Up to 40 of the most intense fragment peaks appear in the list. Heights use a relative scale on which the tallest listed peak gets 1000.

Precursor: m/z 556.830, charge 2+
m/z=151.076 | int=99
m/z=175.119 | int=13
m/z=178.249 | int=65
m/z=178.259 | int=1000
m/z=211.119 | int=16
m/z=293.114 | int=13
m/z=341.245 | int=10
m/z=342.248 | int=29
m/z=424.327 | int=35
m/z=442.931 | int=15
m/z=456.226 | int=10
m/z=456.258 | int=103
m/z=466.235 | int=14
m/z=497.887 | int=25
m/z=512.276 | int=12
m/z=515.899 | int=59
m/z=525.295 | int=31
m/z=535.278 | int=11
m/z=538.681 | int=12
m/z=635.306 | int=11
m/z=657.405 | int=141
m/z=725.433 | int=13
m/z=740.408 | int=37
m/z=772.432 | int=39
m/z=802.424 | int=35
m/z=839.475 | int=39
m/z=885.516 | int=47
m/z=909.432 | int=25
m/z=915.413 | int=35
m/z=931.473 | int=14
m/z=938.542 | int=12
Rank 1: ARIDGNLVVR
Estimated confidence: 0.99
Also possible: -
Formula: C47H85N17O14
Monoisotopic mass: 1111.6462 Da
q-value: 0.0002
From protein: NADH-cytochrome b5 reductase 3 (CYB5R3, P00387)
Observed mass: 1111.645 Da
Fragment assignments: 175.119 -> y1, 211.119 -> b2-NH3, 456.258 -> b4, 657.405 -> y6, 740.408 -> b7, 772.432 -> y7, 839.475 -> b8, 885.516 -> y8, 938.542 -> b9

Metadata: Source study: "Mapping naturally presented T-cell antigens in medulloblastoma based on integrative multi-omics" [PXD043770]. Derived from Homo sapiens. Immunopeptidomics atlas of medulloblastoma: HLA class I and class II peptides were immunoprecipitated from tumors of patients and sequenced by LC-MS/MS to find tumor-associated antigens, compared against a benign immunopeptidome database and integrated with transcriptomic and epigenetic data. Each tumor gives HLA class I and, for some, class II eluates, often with repeated injections. Recorded for this sample: material: brain tumor tissue; clinical group: medulloblastoma; extract: HLA class I immunoprecipitation (W6/32). The experiment did not involve protease digestion of the sample. Fragmentation by CID; spectra measured on Orbitrap Fusion Lumos.